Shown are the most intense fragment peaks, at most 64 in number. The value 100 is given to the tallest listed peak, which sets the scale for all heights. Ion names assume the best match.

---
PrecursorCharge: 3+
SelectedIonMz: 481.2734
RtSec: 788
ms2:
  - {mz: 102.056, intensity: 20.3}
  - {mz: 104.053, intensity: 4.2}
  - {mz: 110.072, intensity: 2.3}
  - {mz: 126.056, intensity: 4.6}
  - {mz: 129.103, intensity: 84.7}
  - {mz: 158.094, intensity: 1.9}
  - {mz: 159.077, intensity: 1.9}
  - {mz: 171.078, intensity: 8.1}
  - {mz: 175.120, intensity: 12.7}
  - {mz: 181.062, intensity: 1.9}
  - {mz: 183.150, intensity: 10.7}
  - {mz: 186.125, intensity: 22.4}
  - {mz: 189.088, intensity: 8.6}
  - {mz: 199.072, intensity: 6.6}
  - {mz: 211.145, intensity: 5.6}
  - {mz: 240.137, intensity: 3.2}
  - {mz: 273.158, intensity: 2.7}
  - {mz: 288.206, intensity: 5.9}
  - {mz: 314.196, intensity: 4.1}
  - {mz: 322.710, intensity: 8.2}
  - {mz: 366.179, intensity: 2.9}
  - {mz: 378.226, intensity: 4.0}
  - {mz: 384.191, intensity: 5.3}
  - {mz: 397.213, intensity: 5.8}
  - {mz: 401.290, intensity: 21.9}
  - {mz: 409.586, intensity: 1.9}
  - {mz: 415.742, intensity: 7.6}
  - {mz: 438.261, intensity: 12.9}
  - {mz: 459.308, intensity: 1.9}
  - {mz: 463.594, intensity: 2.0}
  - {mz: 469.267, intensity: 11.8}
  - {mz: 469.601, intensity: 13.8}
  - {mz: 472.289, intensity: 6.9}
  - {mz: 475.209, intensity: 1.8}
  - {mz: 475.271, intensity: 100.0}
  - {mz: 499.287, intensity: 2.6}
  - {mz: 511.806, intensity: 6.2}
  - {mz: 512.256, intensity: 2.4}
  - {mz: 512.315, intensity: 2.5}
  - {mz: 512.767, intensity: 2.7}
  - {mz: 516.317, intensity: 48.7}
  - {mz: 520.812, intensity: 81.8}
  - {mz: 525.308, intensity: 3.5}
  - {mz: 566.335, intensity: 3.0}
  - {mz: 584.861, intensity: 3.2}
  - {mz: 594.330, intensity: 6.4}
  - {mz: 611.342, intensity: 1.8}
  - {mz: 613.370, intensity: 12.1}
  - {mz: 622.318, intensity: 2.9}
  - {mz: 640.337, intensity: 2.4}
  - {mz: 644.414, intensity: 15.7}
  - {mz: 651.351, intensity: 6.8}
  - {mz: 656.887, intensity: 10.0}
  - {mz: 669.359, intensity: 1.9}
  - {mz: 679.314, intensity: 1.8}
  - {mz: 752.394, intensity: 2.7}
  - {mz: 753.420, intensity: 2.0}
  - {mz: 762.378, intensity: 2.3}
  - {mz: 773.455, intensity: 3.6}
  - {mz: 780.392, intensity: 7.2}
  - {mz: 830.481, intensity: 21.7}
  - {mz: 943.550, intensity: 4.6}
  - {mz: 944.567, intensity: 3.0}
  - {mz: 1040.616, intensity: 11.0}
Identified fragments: [(102.06, "a(1)"), (158.09, "y(1)-NH3"), (175.12, "y(1)"), (183.15, "internal PL-CO"), (186.13, "internal GK"), (189.09, "a(2)"), (199.07, "b(2)-H2O"), (211.15, "internal PL"), (273.16, "internal SGK"), (288.21, "y(2)"), (314.20, "y(5)-NH3 2+"), (322.71, "y(5) 2+"), (378.23, "y(6)-H2O 2+"), (384.19, "b(4)-H2O"), (397.21, "internal PLGE"), (401.29, "y(3)"), (415.74, "y(7) 2+"), (438.26, "y(12) 3+"), (472.29, "y(8) 2+"), (475.27, "parent-H2O 3+"), (499.29, "y(4)-NH3"), (511.81, "y(9)-H2O 2+"), (512.26, "b(10)-H2O 2+"), (516.32, "y(4)"), (520.81, "y(9) 2+"), (525.31, "internal PLGEK"), (584.86, "y(10) 2+"), (594.33, "b(6)-H2O"), (613.37, "y(11) 2+"), (640.34, "internal PLGEKD"), (644.41, "y(5)"), (651.35, "b(7)-H2O"), (656.89, "y(12) 2+"), (669.36, "b(7)"), (773.46, "y(6)"), (780.39, "b(8)-H2O"), (830.48, "y(7)"), (1040.62, "y(9)")]
Match: ESGKPLGEKDLLR
Conf.: 0.99
Could also be: none found
Mods: none
Formula: C62H108N18O21
Theoretical neutral mass: 1440.7936 Da
Mass error: +3.3 ppm
Bond coverage: 12 of 12
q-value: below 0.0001
Protein match: Ribonuclease R (rnr, A0A4P6HIZ6)
Protein positions: 29-41

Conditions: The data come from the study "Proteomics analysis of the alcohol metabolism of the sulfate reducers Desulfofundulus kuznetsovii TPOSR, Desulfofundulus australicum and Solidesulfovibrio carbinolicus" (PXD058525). Sample conditions: material: cells; genotype: wild type; treatment: electron donor: ethanol; dose: 20 mM; medium: sulfate basal medium with cobalt and vitamin B12; time: mid-exponential phase. Peptides were generated by digestion with trypsin. MS instrument: Orbitrap Exploris 480 | fragmentation: HCD.